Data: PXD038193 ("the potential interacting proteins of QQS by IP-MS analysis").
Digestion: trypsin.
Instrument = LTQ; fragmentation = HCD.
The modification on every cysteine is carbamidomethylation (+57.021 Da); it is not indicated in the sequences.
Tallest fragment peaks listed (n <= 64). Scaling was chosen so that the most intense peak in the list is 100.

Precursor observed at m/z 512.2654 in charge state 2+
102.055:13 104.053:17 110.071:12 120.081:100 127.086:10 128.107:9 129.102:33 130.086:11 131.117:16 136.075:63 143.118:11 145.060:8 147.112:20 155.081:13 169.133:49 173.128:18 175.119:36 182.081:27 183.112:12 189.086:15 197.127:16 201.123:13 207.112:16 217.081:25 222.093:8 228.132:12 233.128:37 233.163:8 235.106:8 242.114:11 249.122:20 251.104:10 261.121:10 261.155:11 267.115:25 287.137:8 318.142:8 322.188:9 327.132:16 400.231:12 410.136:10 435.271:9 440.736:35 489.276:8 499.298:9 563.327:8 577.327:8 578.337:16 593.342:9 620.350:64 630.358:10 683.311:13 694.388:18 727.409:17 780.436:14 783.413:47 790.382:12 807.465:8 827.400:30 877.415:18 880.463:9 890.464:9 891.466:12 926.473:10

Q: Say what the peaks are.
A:
147.112	y1
261.155	y3
233.128	y5²⁺
827.400	y9
926.473	y10
197.127	b2
877.415	b10
129.102	y1-H2O
130.086	y1-NH3
169.133	a2
228.132	internal VGA
120.081	imm. F

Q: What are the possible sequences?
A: PVGASFGFGGK - firm

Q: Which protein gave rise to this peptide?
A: Protein transport protein SEC31 homolog B (SEC31B, Q8L611), residues 363 to 373 (other genes whose proteins hold it: 3).

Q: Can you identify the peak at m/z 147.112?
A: The ion observed at m/z 147.112 is y1. It represents the last residue (K), charge 1+.

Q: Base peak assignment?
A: The ion imm. F gives the peak at m/z 120.081; it corresponds to the immonium ion of phenylalanine.

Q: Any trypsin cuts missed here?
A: No missed cleavages.